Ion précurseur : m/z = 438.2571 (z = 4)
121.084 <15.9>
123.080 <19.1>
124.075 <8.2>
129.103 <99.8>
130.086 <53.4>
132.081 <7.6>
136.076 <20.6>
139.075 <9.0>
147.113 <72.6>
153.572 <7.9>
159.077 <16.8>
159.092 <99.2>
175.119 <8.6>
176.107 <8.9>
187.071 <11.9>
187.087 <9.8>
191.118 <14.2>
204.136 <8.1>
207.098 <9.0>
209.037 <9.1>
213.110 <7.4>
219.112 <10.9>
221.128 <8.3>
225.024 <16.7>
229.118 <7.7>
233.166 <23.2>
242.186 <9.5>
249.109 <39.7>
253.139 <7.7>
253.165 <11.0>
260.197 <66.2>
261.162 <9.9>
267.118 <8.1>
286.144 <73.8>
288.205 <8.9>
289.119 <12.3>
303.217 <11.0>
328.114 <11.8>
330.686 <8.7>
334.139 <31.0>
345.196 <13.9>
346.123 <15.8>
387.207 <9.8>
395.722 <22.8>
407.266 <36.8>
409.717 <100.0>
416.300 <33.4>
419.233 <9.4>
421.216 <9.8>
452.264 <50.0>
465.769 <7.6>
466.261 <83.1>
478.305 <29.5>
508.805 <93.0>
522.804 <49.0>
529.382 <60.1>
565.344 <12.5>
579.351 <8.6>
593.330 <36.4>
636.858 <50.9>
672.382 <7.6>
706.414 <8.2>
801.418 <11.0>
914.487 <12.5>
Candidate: FTRQRELILDAFLK
Probability correct: 0.99
Alternative assignments: none close
Mods: none
Molecular formula: C81H132N22O21
Calculated mass: 1748.9937 Da
Matched intensity: 47%
Backbone bonds with an ion: 9 of 13
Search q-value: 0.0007
Source protein: Ferric uptake regulation protein (fur, A0A0K2G8T7)
Residues: 22-35
Protein's organism: Nitrospira moscoviensis
Order not fixed by the main ion series: F1-R5
Explained peaks: 129.103 is y1-H2O, 130.086 is y1-NH3, 147.113 is y1, 204.136 is y3²⁺, 221.128 is a2, 242.186 is y2-H2O, 260.197 is y2, 334.139 is int DAF, 345.196 is b5²⁺, 407.266 is y3, 409.717 is b6²⁺, 466.261 is b7²⁺, 478.305 is y4, 522.804 is b8²⁺, 579.351 is b9²⁺, 593.330 is y5, 636.858 is b10²⁺, 672.382 is b11²⁺, 706.414 is y6, 914.487 is b7-NH3

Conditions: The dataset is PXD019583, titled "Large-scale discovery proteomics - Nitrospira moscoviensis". The sample comes from Nitrospira moscoviensis. Conditions of this sample: strain: M-1; genome: NZ_CP011801.1; material: cells; medium: NOB mineral salts medium with nitrite; setting: membrane bioreactor, steady state; extract: membrane protein fraction (DDM solubilised). Proteolytic enzyme: trypsin. The instrument used was Q Exactive.